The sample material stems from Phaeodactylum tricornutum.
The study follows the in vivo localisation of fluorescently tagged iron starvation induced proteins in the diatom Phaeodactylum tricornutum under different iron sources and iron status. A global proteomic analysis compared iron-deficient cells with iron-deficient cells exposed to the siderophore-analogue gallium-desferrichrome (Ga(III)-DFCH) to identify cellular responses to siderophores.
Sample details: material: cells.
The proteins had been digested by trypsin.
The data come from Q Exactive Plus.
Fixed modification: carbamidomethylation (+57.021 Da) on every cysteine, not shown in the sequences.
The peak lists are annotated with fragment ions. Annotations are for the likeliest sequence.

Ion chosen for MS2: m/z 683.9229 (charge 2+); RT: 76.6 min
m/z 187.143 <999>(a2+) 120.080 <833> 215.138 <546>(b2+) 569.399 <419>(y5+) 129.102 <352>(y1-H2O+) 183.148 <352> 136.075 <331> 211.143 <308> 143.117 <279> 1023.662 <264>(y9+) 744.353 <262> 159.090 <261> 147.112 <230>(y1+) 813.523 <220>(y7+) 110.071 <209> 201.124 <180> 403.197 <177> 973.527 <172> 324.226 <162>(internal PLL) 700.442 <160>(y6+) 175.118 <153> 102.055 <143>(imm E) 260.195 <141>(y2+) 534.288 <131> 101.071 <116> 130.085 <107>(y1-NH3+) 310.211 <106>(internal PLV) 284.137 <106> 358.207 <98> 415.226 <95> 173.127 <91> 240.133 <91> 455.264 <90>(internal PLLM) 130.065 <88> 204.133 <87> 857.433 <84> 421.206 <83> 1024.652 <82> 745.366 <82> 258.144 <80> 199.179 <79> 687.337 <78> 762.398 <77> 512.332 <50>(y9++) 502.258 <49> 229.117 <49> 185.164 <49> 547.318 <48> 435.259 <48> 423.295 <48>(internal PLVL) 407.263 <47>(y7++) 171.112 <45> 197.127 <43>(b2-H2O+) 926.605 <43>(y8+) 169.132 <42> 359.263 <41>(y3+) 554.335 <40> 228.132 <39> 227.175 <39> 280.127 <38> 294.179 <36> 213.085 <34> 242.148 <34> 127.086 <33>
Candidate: TLEPLLMPLVLK
Match confidence: 0.99
Runners-up: nothing close
Modified residues: none
Calculated monoisotopic mass: 1365.8305 Da
Mass error: +0.5 ppm
Explained intensity: 43%
Bonds covered: 9 of 11
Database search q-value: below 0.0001
Source protein: Importin N-terminal domain-containing protein (PHATRDRAFT_26387, B7FVE6)
Location: 668-679
Organism: Phaeodactylum tricornutum